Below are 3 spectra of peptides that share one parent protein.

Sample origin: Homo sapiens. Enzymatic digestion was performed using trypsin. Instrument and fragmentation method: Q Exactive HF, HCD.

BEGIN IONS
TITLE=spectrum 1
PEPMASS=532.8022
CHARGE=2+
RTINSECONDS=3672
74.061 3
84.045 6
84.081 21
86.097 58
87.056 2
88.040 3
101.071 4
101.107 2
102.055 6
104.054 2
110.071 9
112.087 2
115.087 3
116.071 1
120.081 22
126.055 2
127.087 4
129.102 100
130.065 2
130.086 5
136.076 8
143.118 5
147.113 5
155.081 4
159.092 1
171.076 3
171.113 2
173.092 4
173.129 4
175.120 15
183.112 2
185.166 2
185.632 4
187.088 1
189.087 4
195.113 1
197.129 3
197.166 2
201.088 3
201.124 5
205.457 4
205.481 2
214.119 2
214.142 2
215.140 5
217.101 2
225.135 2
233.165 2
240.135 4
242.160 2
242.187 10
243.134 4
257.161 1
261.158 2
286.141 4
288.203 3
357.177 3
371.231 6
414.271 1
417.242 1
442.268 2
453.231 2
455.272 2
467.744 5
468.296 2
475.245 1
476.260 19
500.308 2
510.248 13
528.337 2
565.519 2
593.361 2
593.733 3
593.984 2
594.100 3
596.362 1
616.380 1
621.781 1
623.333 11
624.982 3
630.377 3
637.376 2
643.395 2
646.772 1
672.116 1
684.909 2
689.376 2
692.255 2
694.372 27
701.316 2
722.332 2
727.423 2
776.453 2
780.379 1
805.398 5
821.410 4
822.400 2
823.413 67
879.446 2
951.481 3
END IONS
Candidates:
1) IKEALGFMR | 0.99
Annotation: imm E-H2O (84.045), imm K-NH3 (84.081), imm L/I (86.097), imm K (101.107), imm E (102.055), imm M (104.054), imm R-NH3 (112.087), imm F (120.081), int. LG-CO (143.118), int. LG (171.113), int. EA-CO (173.092), y1 (175.120), int. EA (201.088), b2 (242.187), b3 (371.231), a4 (414.271), b4 (442.268), y3 (453.231), y8-NH3++ (467.744), y8++ (476.260), y4 (510.248), y5 (623.333), y6 (694.372), y7-H2O (805.398), y7 (823.413)

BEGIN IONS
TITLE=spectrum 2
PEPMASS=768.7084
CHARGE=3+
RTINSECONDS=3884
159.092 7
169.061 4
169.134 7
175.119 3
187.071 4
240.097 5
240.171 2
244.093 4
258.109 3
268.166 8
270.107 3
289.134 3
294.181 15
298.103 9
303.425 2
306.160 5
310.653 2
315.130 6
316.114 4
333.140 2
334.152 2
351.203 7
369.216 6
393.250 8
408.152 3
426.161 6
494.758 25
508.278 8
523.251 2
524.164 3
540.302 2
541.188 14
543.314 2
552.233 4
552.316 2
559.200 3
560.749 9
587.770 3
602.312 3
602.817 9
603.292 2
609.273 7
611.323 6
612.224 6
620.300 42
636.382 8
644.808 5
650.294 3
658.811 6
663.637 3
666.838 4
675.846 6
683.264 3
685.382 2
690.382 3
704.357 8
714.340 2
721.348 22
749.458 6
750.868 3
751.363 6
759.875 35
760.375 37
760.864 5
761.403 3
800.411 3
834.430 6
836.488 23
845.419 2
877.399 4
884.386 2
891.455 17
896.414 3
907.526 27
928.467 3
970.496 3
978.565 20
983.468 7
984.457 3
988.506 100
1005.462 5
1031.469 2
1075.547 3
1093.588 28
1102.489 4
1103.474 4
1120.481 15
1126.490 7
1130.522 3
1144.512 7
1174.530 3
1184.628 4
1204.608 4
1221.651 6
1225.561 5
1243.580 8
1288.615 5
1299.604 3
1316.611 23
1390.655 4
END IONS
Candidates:
1) WFKDHYQDPVPGITPSSSSR | 0.99
Annotation: imm W (159.092), y1 (175.119), int. QD (244.093), int. PGI (268.166), int. PVP (294.181), a2 (306.160), y6++ (310.653), b2 (334.152), int. PVPG (351.203), int. PGIT (369.216), y10++ (494.758), y5 (523.251), b8-NH3++ (552.233), b8++ (560.749), b9++ (609.273), y6 (620.300), b10-NH3++ (650.294), b10++ (658.811), b5 (714.340), y7 (721.348), y8 (834.430), b6 (877.399), y9 (891.455), y10-H2O (970.496), y10 (988.506), b7 (1005.462), b8 (1120.481), y12 (1184.628), a10 (1288.615), b10 (1316.611)

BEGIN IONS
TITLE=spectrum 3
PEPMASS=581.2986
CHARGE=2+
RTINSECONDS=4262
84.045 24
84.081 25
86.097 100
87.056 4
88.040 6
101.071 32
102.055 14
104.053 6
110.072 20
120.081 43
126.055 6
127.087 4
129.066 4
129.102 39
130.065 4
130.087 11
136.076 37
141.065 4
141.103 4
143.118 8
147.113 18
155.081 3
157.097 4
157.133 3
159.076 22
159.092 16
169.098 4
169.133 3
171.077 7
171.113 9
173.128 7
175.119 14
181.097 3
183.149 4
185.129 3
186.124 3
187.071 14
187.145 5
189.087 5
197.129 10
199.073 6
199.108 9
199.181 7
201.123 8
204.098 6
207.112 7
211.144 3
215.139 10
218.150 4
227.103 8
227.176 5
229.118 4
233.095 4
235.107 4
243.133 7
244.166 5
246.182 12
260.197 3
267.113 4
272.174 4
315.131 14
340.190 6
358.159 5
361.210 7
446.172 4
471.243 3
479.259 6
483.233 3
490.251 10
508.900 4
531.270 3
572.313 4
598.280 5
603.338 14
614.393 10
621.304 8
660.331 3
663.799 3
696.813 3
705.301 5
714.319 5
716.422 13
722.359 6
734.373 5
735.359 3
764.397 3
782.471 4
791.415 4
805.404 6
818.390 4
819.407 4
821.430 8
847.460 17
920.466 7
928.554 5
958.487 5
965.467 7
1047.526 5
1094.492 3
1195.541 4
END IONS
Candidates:
1) DAQMLIEDVK | 0.99
Annotation: imm E-H2O (84.045), imm K-NH3 (84.081), imm L/I (86.097), a1 (88.040), imm Q (101.071), imm E (102.055), imm M (104.053), y1-H2O (129.102), y1-NH3 (130.087), y1 (147.113), a2 (159.076), b2 (187.071), y2 (246.182), b3 (315.131), int. IED (358.159), y3 (361.210), b4 (446.172), int. LIED (471.243), y8-H2O++ (479.259), y4 (490.251), y5 (603.338), y6 (716.422), y7 (847.460), y8-NH3 (958.487)

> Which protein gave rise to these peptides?
Transcription elongation factor SPT6 (SUPT6H, Q7KZ85).